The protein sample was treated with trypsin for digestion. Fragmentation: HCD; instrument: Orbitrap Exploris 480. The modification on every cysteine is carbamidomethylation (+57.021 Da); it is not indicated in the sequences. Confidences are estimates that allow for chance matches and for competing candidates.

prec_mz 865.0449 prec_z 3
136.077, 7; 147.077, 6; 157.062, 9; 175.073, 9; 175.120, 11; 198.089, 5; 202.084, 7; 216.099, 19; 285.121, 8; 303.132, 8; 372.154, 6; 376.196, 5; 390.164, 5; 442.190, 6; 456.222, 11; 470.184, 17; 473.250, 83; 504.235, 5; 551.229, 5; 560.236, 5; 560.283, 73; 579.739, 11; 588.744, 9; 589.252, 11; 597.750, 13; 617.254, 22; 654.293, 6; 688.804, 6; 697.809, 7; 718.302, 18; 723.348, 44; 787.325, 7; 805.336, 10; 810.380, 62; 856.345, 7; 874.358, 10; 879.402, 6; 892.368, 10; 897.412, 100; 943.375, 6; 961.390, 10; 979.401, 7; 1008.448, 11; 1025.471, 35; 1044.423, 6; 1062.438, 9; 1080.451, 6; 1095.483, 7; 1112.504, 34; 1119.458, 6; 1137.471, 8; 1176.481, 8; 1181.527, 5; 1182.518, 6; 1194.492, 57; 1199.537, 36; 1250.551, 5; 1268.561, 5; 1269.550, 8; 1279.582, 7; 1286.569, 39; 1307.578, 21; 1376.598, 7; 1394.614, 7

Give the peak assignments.
175.120 → y1 +R
376.196 → y3 +SN
473.250 → y4 +P
560.283 → y5 +S
723.348 → y6 +Y
810.380 → y7 +S
897.412 → y8 +S
1025.471 → y9 +Q
1112.504 → y10 +S
1199.537 → y11 +S
1286.569 → y12 +S
202.084 → b2 +SN
470.184 → b4 +MH
617.254 → b5 +F
718.302 → b6 +T
805.336 → b7 +S
892.368 → b8 +S
979.401 → b9 +S
1080.451 → b10 +T
1137.471 → b11 +G
1194.492 → b12 +G
597.750 → b12 2+
1307.578 → b13 +L
654.293 → b13 2+
1394.614 → b14 +S
697.809 → b14 2+
456.222 → y4-NH3
879.402 → y8-H2O
1008.448 → y9-NH3
504.235 → y9-H2O 2+
1095.483 → y10-NH3
1181.527 → y11-H2O
1182.518 → y11-NH3
1268.561 → y12-H2O
1269.550 → y12-NH3
787.325 → b7-H2O
874.358 → b8-H2O
961.390 → b9-H2O
1062.438 → b10-H2O
1119.458 → b11-H2O
560.236 → b11-H2O 2+
1176.481 → b12-H2O
588.744 → b12-H2O 2+
1376.598 → b14-H2O
688.804 → b14-H2O 2+
442.190 → a4
1279.582 → a13
147.077 → internal SS-CO
157.062 → internal SS-H2O
175.073 → internal SS
198.089 → internal SQ-H2O
216.099 → internal SQ
285.121 → internal SSQ-H2O
303.132 → internal SSQ
390.164 → internal SSSQ
136.077 → Imm-Y

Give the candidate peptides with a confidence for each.
SNMHFTSSSTGGLSSSQSSYSPSNR, 0.99

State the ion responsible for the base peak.
You are looking at y8 at m/z 897.412, which corresponds to the last 8 residues (SSYSPSNR), charge 1+.

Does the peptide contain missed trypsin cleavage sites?
None were missed.